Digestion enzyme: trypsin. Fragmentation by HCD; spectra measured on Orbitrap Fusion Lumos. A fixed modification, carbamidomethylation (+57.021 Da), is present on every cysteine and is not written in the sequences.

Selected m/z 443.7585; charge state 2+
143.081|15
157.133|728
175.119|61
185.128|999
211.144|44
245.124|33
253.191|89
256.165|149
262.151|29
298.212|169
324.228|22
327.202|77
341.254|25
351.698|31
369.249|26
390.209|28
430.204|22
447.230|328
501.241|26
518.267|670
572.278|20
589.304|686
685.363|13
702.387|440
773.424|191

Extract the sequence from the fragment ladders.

The precursor sits at m/z 443.7585 with charge 2+, so the neutral mass is 885.502 Da.

y ions: C-terminus first, starting mass water plus a proton (19.018):
y1 175.119: +156.101 = R
y2 262.151: +87.032 = S
y3 390.209: +128.058 = Q
y4 447.230: +57.021 = G
y5 518.267: +71.037 = A
y6 589.304: +71.037 = A
y7 702.387: +113.083 = L/I
y8 773.424: +71.037 = A
MH+ minus the last y ion: 113.09 = L/I

From the N-terminus, the b series, with one proton (1.007) as its origin:
b2 185.128: +184.121 = maybe A + L/I; order not shown
b3 298.212: +113.084 = L/I
b4 369.249: +71.037 = A

The peptide in the match is IALAAGQSR, at 885.503 Da by calculation. The ladders do not distinguish L from I.

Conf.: 99%
Ion assignments:
ion	m/z
y1	175.119
y2	262.151
y3	390.209
y4	447.230
y5	518.267
y6	589.304
y7	702.387
y7(2+)	351.698
y8	773.424
b2	185.128
b3	298.212
b4	369.249
y2-17	245.124
y4-17	430.204
y5-17	501.241
y6-17	572.278
y7-17	685.363
a2	157.133
a4	341.254
int. AA	143.081
int. ALA	256.165
int. ALAA	327.202